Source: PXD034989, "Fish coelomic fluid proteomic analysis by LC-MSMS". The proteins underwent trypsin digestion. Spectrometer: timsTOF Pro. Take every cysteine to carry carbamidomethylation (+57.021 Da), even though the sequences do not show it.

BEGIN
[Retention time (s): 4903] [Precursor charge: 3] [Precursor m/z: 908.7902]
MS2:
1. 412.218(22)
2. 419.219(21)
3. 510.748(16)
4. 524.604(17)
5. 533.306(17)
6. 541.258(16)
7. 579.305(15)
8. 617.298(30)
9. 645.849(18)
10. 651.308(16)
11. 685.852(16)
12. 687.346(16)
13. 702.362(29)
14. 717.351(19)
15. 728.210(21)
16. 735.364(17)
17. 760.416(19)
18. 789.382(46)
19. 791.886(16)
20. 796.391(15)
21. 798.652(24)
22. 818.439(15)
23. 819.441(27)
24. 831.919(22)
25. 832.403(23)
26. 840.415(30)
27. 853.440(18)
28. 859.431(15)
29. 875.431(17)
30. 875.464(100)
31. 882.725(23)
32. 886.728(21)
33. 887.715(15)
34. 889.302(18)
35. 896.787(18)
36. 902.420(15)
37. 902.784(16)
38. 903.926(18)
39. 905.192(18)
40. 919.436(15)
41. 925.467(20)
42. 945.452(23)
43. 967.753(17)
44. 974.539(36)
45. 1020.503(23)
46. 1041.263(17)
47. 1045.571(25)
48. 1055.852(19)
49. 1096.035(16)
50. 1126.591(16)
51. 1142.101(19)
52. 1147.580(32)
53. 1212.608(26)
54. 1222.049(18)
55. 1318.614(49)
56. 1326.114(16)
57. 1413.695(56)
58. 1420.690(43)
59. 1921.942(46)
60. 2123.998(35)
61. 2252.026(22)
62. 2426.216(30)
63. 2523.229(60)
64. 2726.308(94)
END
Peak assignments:
m/z 533.306: y4
m/z 818.439: y7 +DGI
m/z 875.464: y8 +G
m/z 974.539: y9 +V
m/z 1045.571: y10 +A
m/z 919.436: b8
m/z 1020.503: b9 +T
m/z 510.748: b9 2+
m/z 1318.614: b12 +PNS
m/z 840.415: b15 2+ +LFT
m/z 925.467: b17 2+ +AV
m/z 902.420: b8-NH3
m/z 651.308: b12-NH3 2+
m/z 1413.695: b13-H2O
m/z 945.452: b18-NH3 2+
m/z 902.784: p-H2O 3+
m/z 412.218: int(PNSL)
Best match: HVLPM(ox)NPNTPNSLFTAVGDGIILCK
Posterior probability: 90%
Mods: oxidation on M5
Chemical formula: C120H194N32O36S2
Calculated mass: 2723.3775 Da
Explained intensity: 30%
Bonds covered: 8 of 24
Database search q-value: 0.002
Neutral mass: 2723.349 Da
Order not shown by the fragments: H1-N8, P10-S12, L13-T15, D19-I21, I22-K25